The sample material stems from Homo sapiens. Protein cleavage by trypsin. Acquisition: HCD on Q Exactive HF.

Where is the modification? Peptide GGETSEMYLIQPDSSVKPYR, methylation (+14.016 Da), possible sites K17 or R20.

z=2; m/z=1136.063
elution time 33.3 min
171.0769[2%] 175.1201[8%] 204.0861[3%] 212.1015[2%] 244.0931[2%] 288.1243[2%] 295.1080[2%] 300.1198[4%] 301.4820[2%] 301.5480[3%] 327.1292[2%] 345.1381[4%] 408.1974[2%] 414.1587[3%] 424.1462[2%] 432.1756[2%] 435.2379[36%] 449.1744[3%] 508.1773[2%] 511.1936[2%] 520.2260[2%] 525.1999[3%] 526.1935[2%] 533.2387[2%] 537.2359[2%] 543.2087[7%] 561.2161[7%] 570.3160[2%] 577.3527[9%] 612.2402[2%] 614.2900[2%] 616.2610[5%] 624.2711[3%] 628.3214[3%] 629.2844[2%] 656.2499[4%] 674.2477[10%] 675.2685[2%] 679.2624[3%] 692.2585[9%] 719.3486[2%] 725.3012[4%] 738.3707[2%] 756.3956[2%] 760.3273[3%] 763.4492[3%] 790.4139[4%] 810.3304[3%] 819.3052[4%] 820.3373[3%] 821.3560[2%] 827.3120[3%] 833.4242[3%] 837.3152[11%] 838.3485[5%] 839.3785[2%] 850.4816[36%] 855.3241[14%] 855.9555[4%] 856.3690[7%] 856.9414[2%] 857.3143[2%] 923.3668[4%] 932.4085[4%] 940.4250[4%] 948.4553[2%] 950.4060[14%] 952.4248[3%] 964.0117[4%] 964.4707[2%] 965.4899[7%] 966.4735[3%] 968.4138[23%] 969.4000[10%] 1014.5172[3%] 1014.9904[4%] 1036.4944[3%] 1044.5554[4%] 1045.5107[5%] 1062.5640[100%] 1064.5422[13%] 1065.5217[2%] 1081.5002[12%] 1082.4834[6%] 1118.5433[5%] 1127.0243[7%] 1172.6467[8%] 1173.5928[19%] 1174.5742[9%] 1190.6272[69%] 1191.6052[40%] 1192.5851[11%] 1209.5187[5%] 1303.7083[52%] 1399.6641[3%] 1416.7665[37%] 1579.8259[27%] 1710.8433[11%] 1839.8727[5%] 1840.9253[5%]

K17 is the modified position, so the peptide reads GGETSEMYLIQPDSSVK[Methyl]PYR. y1+ at 175.1201 and y3+ at 435.2379 can be explained by K17 but not by R20.

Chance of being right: 90%
Fragment annotation: 1062.5640 y9+, 1190.6272 y10+, 1303.7083 y11+, 1416.7665 y12+, 435.2379 y3+, 850.4816 y7+, 1579.8259 y13+, 968.4138 b9+, 1173.5928 y10-NH3+, 855.3241 b8+, 950.4060 b9-H2O+, 1081.5002 b10+, 837.3152 b8-H2O+, 674.2477 b7-H2O+, 577.3527 y4+, 692.2585 b7+, 175.1201 y1+, 543.2087 b6-H2O+, 561.2161 b6+, 345.1381 b4+, 855.9555 y14++, 300.1198 int(PDS), 1044.5554 y9-H2O+, 1014.5172 y17++, 414.1587 b5-H2O+, 763.4492 y6+, 449.1744 int(TSEM), 408.1974 int(MYL), 244.0931 b3+, 432.1756 b5+, 327.1292 b4-H2O+